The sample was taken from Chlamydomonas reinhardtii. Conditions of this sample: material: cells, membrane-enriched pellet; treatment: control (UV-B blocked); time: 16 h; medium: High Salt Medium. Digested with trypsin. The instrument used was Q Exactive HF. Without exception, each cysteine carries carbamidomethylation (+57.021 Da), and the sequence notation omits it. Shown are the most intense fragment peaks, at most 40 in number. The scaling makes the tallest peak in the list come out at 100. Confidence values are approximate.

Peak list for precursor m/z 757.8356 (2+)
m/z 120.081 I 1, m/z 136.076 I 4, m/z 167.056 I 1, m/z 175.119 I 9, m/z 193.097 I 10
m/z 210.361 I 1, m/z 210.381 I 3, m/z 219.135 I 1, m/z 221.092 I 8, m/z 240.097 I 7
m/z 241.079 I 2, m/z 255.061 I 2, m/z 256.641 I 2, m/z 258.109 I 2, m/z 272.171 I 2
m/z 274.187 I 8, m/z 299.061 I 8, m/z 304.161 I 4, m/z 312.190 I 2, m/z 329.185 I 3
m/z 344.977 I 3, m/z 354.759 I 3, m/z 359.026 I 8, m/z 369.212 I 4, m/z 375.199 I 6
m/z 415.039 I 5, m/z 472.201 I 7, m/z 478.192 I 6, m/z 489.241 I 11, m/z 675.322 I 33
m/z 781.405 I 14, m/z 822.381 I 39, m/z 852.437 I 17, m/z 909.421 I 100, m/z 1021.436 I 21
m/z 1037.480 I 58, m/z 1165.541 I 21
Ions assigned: 120.081 is F immonium, 136.076 is Y immonium, 175.119 is y1+, 193.097 is a2+, 221.092 is b2+, 240.097 is EQ-H2O internal, 258.109 is EQ internal, 304.161 is y2+, 375.199 is y3+, 478.192 is b4+, 489.241 is y4+, 675.322 is y5+, 822.381 is y6+, 909.421 is y7+, 1037.480 is y8+, 1165.541 is y9+
Top candidate: GYEQQSFWNAER
Certainty: very strong
Lower-ranked matches: none found
Elemental formula: C67H91N19O22
Calculated mass: 1513.6586 Da
Mass error: -1.3 ppm
Matched intensity: 73%
Bonds covered: 10 of 11
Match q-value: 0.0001
From protein: Uncharacterized protein (CHLRE_14g616700v5, A0A2K3CXM6)
Residues: 454-465
Species: Chlamydomonas reinhardtii
Precursor neutral mass: 1513.657 Da